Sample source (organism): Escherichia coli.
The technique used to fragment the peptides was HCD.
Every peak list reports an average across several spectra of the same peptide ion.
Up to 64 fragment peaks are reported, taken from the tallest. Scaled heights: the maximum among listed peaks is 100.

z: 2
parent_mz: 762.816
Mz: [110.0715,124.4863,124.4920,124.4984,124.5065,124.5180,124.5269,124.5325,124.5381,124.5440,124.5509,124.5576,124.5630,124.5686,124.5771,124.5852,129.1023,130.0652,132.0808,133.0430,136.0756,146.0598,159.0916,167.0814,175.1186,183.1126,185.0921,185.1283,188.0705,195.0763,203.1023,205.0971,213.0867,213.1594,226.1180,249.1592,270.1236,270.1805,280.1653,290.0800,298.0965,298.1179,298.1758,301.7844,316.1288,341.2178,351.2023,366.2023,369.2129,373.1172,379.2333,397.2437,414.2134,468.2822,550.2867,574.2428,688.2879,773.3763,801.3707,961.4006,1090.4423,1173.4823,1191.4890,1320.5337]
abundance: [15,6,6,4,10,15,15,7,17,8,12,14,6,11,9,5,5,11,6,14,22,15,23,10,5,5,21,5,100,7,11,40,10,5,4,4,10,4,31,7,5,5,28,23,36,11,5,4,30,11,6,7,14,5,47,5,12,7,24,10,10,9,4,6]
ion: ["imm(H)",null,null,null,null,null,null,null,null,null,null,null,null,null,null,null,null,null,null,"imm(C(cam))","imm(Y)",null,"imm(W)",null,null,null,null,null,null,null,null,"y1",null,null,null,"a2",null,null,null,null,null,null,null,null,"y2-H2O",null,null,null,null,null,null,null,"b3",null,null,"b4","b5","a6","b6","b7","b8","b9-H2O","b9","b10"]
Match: YLHC[Carbamidomethyl]NLC[Carbamidomethyl]ETEW, very strong
Modifications: carbamidomethylation on C4 and carbamidomethylation on C7; Theoretical neutral mass: 1523.6173 Da; Share of listed intensity explained: 30%; Backbone bonds with an ion: 8 of 10